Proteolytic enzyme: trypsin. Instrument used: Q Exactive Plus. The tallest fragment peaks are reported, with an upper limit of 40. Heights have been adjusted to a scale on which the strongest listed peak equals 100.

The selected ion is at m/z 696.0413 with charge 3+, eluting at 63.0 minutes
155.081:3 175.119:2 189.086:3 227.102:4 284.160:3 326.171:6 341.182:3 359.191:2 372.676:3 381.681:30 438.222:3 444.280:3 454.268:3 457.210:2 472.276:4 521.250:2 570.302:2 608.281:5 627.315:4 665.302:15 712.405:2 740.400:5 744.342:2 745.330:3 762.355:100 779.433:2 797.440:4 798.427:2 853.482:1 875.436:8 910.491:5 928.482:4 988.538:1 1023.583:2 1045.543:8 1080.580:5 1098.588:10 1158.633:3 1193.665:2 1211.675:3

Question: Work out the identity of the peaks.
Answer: 155.081 [int(PG)], 175.119 [y1+], 189.086 [b2+], 227.102 [int(PE)], 284.160 [b3-H2O+], 326.171 [int(PEV)], 341.182 [b4-H2O+], 359.191 [b4+], 372.676 [y8-H2O++], 381.681 [y8++], 438.222 [y9++], 444.280 [a5+], 454.268 [b5-H2O+], 457.210 [int(PEVM)], 472.276 [b5+], 521.250 [y5+], 608.281 [y6+], 627.315 [int(PEVMLG)], 665.302 [y7+], 744.342 [y8-H2O+], 745.330 [y8-NH3+], 762.355 [y8+], 779.433 [b8-H2O+], 797.440 [b8+], 875.436 [y9+], 928.482 [b9+], 1045.543 [y11+], 1080.580 [b11-H2O+], 1098.588 [b11+], 1158.633 [y12+], 1193.665 [b12-H2O+], 1211.675 [b12+]

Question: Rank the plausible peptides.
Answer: TSLGLPEVMLGLLPGSGGTMR
ID confidence: 99%

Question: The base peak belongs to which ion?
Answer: That peak, m/z 762.355, is y8+: the last 8 residues (PGSGGTMR), charge 1+.

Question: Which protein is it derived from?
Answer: Trifunctional enzyme subunit alpha, mitochondrial (NEZAVI_LOCUS6048, A0A9P0H5L4), residues 165 to 185.

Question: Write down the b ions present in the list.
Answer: b2, b4, b5, b8, b9, b11 and b12.